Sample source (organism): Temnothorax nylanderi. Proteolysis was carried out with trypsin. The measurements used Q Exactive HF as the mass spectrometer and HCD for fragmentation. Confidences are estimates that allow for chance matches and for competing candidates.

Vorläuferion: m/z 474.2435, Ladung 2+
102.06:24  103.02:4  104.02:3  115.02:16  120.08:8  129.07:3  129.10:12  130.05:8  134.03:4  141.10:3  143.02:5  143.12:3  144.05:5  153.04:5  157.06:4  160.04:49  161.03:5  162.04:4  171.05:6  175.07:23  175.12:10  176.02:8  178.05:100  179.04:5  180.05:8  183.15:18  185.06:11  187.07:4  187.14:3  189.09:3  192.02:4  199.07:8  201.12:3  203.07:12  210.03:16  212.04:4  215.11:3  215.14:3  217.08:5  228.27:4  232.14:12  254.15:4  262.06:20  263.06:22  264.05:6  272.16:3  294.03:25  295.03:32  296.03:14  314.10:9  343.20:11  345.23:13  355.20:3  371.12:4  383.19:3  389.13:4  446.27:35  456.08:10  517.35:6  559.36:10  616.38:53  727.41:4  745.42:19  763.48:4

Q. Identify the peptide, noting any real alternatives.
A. DSEGLTLGR 99%

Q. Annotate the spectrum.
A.
imm(E) 102.06
a2 175.07
y1 175.12
b2-H2O 185.06
b2 203.07
y2-NH3 215.11
y2 232.14
internal GLT-H2O 254.15
internal GLT 272.16
b3-H2O 314.10
y3 345.23
b4-H2O 371.12
b4 389.13
y4 446.27
y5 559.36
y6 616.38
y7-H2O 727.41
y7 745.42

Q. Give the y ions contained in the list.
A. y1, y2, y3, y4, y5, y6 and y7.

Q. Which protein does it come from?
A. Medium-chain specific acyl-CoA dehydrogenase, mitochondrial (LOC112468351, A0A6J1RKN5, Temnothorax curvispinosus), residues 219 to 227 (shared; other genes: 2).

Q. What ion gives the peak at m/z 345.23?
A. m/z 345.23 is identified as y3, representing the last 3 residues (LGR), charge 1+.